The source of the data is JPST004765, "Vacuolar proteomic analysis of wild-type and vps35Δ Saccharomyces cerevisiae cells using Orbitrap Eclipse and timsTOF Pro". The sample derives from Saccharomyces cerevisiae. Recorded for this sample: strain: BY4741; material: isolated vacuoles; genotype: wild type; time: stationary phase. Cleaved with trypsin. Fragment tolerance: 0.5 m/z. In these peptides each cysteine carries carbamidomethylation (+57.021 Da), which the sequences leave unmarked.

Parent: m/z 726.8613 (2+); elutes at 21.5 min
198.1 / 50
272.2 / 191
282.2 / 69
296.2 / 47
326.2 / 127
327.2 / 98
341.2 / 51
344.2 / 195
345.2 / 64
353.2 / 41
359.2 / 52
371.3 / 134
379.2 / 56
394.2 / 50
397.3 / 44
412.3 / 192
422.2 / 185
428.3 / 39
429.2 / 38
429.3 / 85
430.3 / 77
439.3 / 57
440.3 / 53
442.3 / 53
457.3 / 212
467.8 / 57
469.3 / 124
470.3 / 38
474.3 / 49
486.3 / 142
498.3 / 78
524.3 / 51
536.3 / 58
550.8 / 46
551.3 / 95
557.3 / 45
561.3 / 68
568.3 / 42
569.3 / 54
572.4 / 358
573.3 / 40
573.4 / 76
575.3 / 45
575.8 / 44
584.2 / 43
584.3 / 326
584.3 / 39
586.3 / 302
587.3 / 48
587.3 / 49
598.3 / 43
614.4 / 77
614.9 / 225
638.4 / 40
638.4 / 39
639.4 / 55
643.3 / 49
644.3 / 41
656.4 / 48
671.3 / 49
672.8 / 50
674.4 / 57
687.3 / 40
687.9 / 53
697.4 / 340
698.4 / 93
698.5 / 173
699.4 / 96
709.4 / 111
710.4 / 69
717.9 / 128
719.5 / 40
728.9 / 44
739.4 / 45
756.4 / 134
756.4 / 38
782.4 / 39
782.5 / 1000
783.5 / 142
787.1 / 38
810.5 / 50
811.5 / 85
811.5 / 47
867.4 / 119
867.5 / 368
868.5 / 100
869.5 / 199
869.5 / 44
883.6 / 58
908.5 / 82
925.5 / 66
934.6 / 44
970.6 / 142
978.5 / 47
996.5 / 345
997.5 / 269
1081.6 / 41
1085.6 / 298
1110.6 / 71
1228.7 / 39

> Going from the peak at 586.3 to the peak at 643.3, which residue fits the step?
The match is glycine (G): gap 57.0, residue mass 57.0.

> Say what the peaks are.
  469.3 y3
  584.3 y4
  697.4 y5
  810.5 y6
  867.5 y7
  996.5 y8
  344.2 b4
  457.3 b5
  586.3 b6
  643.3 b7
  756.4 b8
  869.5 b9
  978.5 y8-H2O
  198.1 b3-H2O
  326.2 b4-H2O
  439.3 b5-H2O
  568.3 b6-H2O
  569.3 b6-NH3
  739.4 b8-NH3
  429.3 a5
  717.9 p-H2O^2
  470.3 y3 M+1
  587.3 b6 M+1
  698.4 y5 M+1
  868.5 y7 M+1
  997.5 y8 M+1

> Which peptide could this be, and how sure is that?
GTGQIEGLLDYMR
Assignment confidence: high, 99%
Also possible: -

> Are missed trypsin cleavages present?
Missed sites: 0.